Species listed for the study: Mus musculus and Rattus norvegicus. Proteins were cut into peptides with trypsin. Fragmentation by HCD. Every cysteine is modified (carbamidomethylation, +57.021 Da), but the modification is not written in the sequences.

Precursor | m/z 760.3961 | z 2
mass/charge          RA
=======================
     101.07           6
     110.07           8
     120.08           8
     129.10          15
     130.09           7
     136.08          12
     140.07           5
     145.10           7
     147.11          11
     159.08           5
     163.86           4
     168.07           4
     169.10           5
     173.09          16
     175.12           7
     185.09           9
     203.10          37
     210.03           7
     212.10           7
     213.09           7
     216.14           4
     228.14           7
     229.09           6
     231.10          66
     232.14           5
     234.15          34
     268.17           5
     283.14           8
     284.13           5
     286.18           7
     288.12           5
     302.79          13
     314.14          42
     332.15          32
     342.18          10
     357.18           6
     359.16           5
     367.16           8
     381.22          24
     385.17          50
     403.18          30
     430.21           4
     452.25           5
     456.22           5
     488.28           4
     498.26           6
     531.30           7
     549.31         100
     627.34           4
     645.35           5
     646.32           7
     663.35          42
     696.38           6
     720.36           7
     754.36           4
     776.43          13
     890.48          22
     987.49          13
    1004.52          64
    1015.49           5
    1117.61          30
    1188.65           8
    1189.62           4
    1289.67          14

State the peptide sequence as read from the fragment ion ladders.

Precursor m/z 760.3961 at 2+ works out to 1518.778 Da neutral mass.

The y-ion series, read from the C-terminus, with a start of 19.018 (water plus a proton):
y1 147.11: +128.09 = K
y2 234.15: +87.04 = S
y3 381.22: +147.07 = F
y4 452.25: +71.03 = A
y5 549.31: +97.06 = P
y6 663.35: +114.04 = N
y7 776.43: +113.08 = L/I
y8 890.48: +114.05 = N
y9 1004.52: +114.04 = N
y10 1117.61: +113.09 = L/I
y11 1188.65: +71.04 = A
Remainder from the last y ion to MH+: 331.13 = a gap that this step does not resolve

Here is the b series, read from the N-terminus and starting from a proton (1.007):
b2 231.10: +230.09 = possibly E + T, or M + V (order not shown)
b3 332.15: +101.05 = T
b4 403.18: +71.03 = A

Sequence with mass gaps: <gap 230.09>TALNNLNPAFSK. Each L may be isoleucine.

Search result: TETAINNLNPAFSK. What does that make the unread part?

230.09 = TE (calculated 230.090)
The peptide's calculated mass is 1518.768 Da.

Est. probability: 99%
Identified fragments:
120.08 immonium F
129.10 y1-H2O
130.09 y1-NH3
145.10 TA-CO internal
147.11 y1
169.10 PA internal
173.09 TA internal
203.10 a2
212.10 NP internal
213.09 b2-H2O
216.14 y2-H2O
228.14 IN internal
229.09 NN internal
231.10 b2
234.15 y2
268.17 TAI-H2O internal
283.14 NPA internal
286.18 TAI internal
314.14 b3-H2O
332.15 b3
342.18 INN internal
381.22 y3
385.17 b4-H2O
403.18 b4
430.21 NPAF internal
452.25 y4
456.22 NNLN internal
498.26 b5-H2O
531.30 y5-H2O
549.31 y5
645.35 y12++
646.32 y6-NH3
663.35 y6
776.43 y7
890.48 y8
987.49 y9-NH3
1004.52 y9
1117.61 y10
1188.65 y11